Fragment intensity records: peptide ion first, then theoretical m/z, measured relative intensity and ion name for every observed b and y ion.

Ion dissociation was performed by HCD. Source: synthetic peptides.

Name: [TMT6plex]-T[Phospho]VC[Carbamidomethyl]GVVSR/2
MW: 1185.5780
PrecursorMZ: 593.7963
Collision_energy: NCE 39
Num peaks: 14
175.119 100 y1
262.151 23 y2
339.174 2 y6(2+)
361.219 20 y3
411.184 35 b1
460.288 11 y4
510.253 5 b2
517.309 55 y5
670.283 5 b3
677.340 77 y6
727.305 22 b4
776.408 63 y7
826.373 18 b5
925.442 6 b6

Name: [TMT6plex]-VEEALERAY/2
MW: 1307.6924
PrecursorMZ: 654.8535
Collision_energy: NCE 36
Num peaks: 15
182.081 18 y1
253.118 14 y2
329.239 27 b1
409.219 32 y3
458.281 27 b2
528.798 50 b7(2+)
564.317 9 b8(2+)
587.324 55 b3
651.346 9 y5
658.361 100 b4
722.383 36 y6
771.445 64 b5
851.426 27 y7
900.488 45 b6
980.468 36 y8

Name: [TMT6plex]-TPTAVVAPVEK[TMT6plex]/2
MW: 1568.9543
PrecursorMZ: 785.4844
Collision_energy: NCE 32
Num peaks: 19
331.218 91 b1
376.276 57 y1
505.318 17 y2
529.318 9 b3
600.355 25 b4
604.387 3 y3
620.379 4 y10(2+)
699.424 36 b5
701.440 100 y4
772.477 58 y5
798.492 36 b6
869.529 37 b7
871.545 37 y6
970.613 15 y7
1041.651 7 y8
1065.651 4 b9
1142.698 3 y9
1194.693 6 b10
1239.751 54 y10

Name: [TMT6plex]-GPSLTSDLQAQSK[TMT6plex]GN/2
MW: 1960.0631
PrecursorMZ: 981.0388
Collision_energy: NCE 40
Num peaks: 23
287.192 51 b1
384.244 5 b2
471.276 41 b3
547.340 22 y3
584.361 39 b4
634.372 35 y4
685.408 21 b5
762.431 15 y5
772.440 11 b6
833.468 22 y6
886.501 7 b13(2+)
887.467 100 b7
915.012 4 b14(2+)
961.526 12 y7
1000.551 18 b8
1074.610 15 y8
1128.610 27 b9
1189.637 4 y9
1199.647 13 b10
1276.669 8 y10
1327.706 10 b11
1377.717 4 y11
1414.738 4 b12